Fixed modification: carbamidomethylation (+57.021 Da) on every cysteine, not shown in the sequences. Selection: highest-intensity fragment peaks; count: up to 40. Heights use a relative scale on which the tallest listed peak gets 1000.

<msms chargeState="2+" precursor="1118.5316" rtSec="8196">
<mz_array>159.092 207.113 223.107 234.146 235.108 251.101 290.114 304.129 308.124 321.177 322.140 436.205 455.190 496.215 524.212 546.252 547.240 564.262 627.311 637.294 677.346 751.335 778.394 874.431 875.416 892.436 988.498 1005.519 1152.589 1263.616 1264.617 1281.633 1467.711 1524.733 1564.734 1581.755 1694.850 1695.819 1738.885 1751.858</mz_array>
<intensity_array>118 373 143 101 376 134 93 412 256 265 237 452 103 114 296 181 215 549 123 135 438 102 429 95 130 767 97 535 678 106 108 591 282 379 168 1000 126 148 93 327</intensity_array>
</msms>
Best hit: SFSYGLGGWEFLNTLQDSSK [secure]
Molecular formula: C102H146N24O33
Precursor mass error: +0.1 ppm
Intensity explained: 96%
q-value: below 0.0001
From protein: Uncharacterized protein (Bd2680, Q6MJT8)
Organism: Bdellovibrio bacteriovorus
Order not shown by the fragments: S1-F2, S19-K20
Annotated peaks: 159.092 (imm. W) | 207.113 (a(2)) | 223.107 (internal SY-CO) | 234.146 (y(2)) | 235.108 (b(2)) | 251.101 (internal SY) | 290.114 (internal SYG-H2O) | 304.129 (b(3)-H2O) | 308.124 (internal SYG) | 321.177 (y(3)) | 322.140 (b(3)) | 436.205 (y(4)) | 455.190 (internal FSYG) | 524.212 (b(5)-H2O) | 546.252 (y(5)-H2O) | 547.240 (y(5)-NH3) | 564.262 (y(5)) | 637.294 (b(6)-H2O) | 677.346 (y(6)) | 751.335 (b(8)-H2O) | 778.394 (y(7)) | 874.431 (y(8)-H2O) | 875.416 (y(8)-NH3) | 892.436 (y(8)) | 988.498 (y(9)-NH3) | 1005.519 (y(9)) | 1152.589 (y(10)) | 1263.616 (y(11)-H2O) | 1264.617 (y(11)-NH3) | 1281.633 (y(11)) | 1467.711 (y(12)) | 1524.733 (y(13)) | 1564.734 (y(14)-NH3) | 1581.755 (y(14)) | 1694.850 (y(15)) | 1751.858 (y(16))

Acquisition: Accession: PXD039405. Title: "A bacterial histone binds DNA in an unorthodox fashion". Sample conditions: organism: Bdellovibrio bacteriovorus; material: cells; extract: whole cell extract; method: Q Exactive, HCD, 120 min gradient. Cleavage enzyme: trypsin. Fragment ions were generated by HCD.